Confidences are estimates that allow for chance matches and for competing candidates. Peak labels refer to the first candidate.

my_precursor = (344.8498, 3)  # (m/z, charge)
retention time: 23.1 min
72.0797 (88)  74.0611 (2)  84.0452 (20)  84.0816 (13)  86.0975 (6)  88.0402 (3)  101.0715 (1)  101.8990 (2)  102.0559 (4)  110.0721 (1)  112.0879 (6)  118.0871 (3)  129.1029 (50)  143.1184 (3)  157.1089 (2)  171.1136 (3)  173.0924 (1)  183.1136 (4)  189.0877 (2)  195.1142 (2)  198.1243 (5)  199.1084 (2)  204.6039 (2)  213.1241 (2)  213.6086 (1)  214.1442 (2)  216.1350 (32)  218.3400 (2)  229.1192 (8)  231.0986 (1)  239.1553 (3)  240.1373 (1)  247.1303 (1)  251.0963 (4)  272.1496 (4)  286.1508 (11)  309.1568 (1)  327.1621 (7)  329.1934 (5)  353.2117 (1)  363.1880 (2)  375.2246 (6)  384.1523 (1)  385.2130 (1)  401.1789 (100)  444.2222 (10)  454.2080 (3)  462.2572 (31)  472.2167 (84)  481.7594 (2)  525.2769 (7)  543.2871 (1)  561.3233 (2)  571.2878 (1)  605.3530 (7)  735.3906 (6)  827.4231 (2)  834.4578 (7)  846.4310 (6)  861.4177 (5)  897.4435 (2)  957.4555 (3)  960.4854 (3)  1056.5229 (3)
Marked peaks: 72.08 immonium V; 84.05 immonium E-H2O; 84.08 immonium K-NH3; 88.04 immonium D; 102.06 immonium E; 112.09 immonium R-NH3; 118.09 y1; 143.12 internal AV-CO; 171.11 internal AV; 198.12 internal SK-H2O; 216.14 internal SK; 229.12 y2-H2O; 247.13 y2; 286.15 b2; 375.22 y3; 384.15 b3-NH3; 401.18 b3; 444.22 a4; 454.21 b4-H2O; 462.26 y4; 472.22 b4; 543.29 a5; 561.32 y5; 571.29 b5; 897.44 b8-H2O
Sequence: REDAVSKEV
How sure: high
Could also be: none
Modifications: none
Theoretical neutral mass: 1031.5247 Da
Intensity explained: 73%
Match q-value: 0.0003
Source protein: Translocon-associated protein subunit gamma (SSR3, Q9UNL2)
Residues: 92-100
Protein's organism: Homo sapiens
Stretches of unproven order: R1-E2

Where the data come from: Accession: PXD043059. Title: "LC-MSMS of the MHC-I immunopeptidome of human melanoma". Material from Homo sapiens was analysed. Proteolytic digestion was not part of the sample preparation. Instrument used: orbitrap.